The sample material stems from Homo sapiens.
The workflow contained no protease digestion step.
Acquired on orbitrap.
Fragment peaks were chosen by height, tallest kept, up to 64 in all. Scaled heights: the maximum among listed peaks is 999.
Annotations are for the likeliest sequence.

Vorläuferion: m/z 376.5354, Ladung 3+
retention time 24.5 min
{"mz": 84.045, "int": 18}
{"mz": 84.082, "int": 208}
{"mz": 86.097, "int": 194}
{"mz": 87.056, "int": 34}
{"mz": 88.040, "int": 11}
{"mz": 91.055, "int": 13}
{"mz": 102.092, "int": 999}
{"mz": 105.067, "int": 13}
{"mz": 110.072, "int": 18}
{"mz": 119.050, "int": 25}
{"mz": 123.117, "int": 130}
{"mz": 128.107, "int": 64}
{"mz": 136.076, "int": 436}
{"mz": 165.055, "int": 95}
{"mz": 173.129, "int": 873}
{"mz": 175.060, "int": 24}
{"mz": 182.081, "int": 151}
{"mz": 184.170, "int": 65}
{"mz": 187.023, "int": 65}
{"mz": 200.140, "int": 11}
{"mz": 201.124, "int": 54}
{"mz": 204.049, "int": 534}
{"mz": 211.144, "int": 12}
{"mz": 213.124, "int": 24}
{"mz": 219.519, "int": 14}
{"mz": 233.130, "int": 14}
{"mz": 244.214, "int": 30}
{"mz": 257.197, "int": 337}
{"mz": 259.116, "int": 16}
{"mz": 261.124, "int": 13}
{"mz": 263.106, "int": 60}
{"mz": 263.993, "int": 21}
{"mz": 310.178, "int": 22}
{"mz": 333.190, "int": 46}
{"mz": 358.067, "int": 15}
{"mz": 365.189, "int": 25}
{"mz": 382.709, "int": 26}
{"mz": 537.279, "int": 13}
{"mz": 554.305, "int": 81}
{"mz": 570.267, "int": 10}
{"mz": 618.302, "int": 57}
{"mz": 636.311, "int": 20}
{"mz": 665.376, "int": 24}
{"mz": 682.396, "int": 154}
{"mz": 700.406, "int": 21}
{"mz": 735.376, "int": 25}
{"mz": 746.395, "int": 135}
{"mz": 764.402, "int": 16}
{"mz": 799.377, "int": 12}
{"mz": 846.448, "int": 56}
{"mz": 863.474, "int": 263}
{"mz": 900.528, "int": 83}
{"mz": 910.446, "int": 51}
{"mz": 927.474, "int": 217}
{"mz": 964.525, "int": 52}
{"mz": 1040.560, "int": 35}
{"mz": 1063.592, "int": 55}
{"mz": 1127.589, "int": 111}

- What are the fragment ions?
  Imm-K-NH3 = 84.082, Imm-L/I = 86.097, Imm-D = 88.040, Imm-Y = 136.076, a2 = 173.129, y1 = 182.081, b2 = 201.124, y2 = 310.178, b6-H2O^2 = 365.189, y6-CH4SO = 735.376, y6 = 799.377, y7-CH4SO = 863.474, y7-NH3 = 910.446, y7 = 927.474, y8 = 1040.560, parent = 1127.589

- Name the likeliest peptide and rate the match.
  SIKDRM[Oxidation]AKY [high]